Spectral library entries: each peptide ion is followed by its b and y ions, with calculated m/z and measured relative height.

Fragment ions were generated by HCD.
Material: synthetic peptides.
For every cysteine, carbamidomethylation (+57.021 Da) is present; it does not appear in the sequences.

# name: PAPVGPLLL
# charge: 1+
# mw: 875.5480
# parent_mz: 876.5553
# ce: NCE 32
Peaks
	169.097 | 23 = b2
	245.186 | 9 = y2
	266.150 | 22 = b3
	358.270 | 1 = y3
	365.218 | 29 = b4
	422.240 | 31 = b5
	455.323 | 27 = y4
	512.344 | 29 = y5
	519.293 | 4 = b6
	611.413 | 4 = y6
	632.377 | 24 = b7
	708.465 | 100 = y7
	745.461 | 25 = b8
	779.503 | 14 = y8
$$$$

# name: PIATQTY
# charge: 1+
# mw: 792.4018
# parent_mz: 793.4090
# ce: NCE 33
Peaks
	182.081 | 23 = y1
	211.144 | 75 = b2
	282.181 | 100 = b3
	383.229 | 49 = b4
	411.187 | 14 = y3
	511.287 | 34 = b5
	512.235 | 6 = y4
	612.335 | 13 = b6
$$$$

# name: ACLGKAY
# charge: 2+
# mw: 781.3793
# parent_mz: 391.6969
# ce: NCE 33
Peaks
	182.081 | 60 = y1
	232.075 | 78 = b2
	253.118 | 19 = y2
	276.163 | 2 = y5++
	345.159 | 2 = b3
	356.178 | 16 = y6++
	381.213 | 36 = y3
	438.235 | 100 = y4
	530.276 | 12 = b5
	551.319 | 53 = y5
	601.313 | 5 = b6
	711.349 | 7 = y6
$$$$

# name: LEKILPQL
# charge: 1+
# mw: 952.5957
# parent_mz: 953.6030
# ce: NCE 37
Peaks
	243.134 | 39 = b2
	260.160 | 17 = y2
	357.213 | 60 = y3
	371.229 | 39 = b3
	470.297 | 4 = y4
	484.313 | 100 = b4
	597.397 | 23 = b5
$$$$

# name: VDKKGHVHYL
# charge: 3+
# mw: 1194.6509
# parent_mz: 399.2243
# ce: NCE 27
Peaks
	132.102 | 12 = y1
	215.103 | 10 = b2
	295.165 | 24 = y2
	333.190 | 5 = b6++
	427.238 | 7 = y7++
	432.224 | 12 = y3
	451.254 | 56 = b8++
	491.285 | 48 = y8++
	531.293 | 8 = y4
	532.785 | 21 = b9++
	548.799 | 100 = y9++
	665.373 | 4 = b6
	725.373 | 11 = y6
	764.441 | 7 = b7
	853.468 | 15 = y7
$$$$

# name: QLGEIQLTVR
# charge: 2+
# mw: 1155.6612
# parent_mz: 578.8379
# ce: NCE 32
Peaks
	175.119 | 14 = y1
	242.150 | 17 = b2
	274.187 | 7 = y2
	299.171 | 3 = b3
	365.235 | 3 = y6++
	375.235 | 24 = y3
	428.214 | 4 = b4
	488.319 | 34 = y4
	541.298 | 3 = b5
	616.378 | 69 = y5
	729.462 | 49 = y6
	858.504 | 10 = y7
	915.526 | 100 = y8
	1028.610 | 9 = y9
$$$$

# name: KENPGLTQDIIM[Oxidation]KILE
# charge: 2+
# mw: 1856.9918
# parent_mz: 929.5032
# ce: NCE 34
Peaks
	148.060 | 19 = y1
	258.145 | 13 = b2
	372.188 | 98 = b3
	469.241 | 6 = b4
	492.243 | 21 = b9++
	502.324 | 64 = y4
	548.785 | 28 = b10++
	605.327 | 15 = b11++
	639.346 | 60 = b6
	649.359 | 19 = y5
	678.845 | 15 = b12++
	740.394 | 26 = b7
	742.893 | 15 = b13++
	743.913 | 9 = y13++
	762.443 | 11 = y6
	799.435 | 100 = b14++
	855.977 | 26 = b15++
	868.452 | 15 = b8
	983.479 | 72 = b9
	990.554 | 6 = y8
	1096.563 | 89 = b10
	1209.647 | 79 = b11
	1356.683 | 23 = b12
$$$$

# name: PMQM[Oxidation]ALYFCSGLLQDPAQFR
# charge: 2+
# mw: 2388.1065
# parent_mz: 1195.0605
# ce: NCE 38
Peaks
	175.119 | 7 = y1
	229.101 | 6 = b2
	322.187 | 3 = y2
	357.159 | 20 = b3
	450.246 | 2 = y3
	504.194 | 9 = b4
	575.232 | 10 = b5
	618.336 | 100 = y5
	688.316 | 3 = b6
	733.363 | 3 = y6
	861.421 | 2 = y7
	974.505 | 3 = y8
	1144.611 | 2 = y10
	1231.643 | 3 = y11
	1391.674 | 4 = y12
	1538.742 | 3 = y13
	1701.805 | 2 = y14
$$$$

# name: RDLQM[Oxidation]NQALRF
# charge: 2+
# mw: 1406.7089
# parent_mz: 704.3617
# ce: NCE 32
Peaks
	166.086 | 30 = y1
	272.135 | 100 = b2
	322.187 | 33 = y2
	330.660 | 15 = b5++
	385.219 | 26 = b3
	435.271 | 15 = y3
	451.711 | 41 = b7++
	487.230 | 37 = b8++
	513.278 | 48 = b4
	621.822 | 93 = b10++
	634.367 | 22 = y5
	660.313 | 22 = b5
	748.410 | 37 = y6
	774.356 | 33 = b6
	902.415 | 22 = b7
	973.452 | 41 = b8
	1086.536 | 19 = b9
	1136.588 | 19 = y9
$$$$

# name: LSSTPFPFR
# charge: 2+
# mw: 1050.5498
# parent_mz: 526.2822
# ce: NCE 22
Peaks
	175.119 | 2 = y1
	201.123 | 25 = b2
	288.155 | 2 = b3
	332.184 | 24 = y5++
	382.708 | 5 = y6++
	389.203 | 10 = b4
	419.240 | 8 = y3
	426.224 | 2 = y7++
	566.309 | 5 = y4
	633.324 | 1 = b6
	663.361 | 100 = y5
	764.409 | 10 = y6
	851.441 | 45 = y7
	938.473 | 18 = y8
$$$$

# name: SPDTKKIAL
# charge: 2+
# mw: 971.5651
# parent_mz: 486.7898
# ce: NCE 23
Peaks
	132.102 | 14 = y1
	185.092 | 22 = b2
	203.139 | 30 = y2
	300.119 | 21 = b3
	316.223 | 3 = y3
	337.234 | 6 = y6++
	385.724 | 8 = b7++
	394.747 | 68 = y7++
	401.167 | 11 = b4
	421.243 | 100 = b8++
	443.274 | 82 = y8++
	444.318 | 9 = y4
	529.262 | 6 = b5
	572.413 | 12 = y5
	673.461 | 24 = y6
	770.441 | 30 = b7
	788.488 | 33 = y7
	841.478 | 7 = b8
$$$$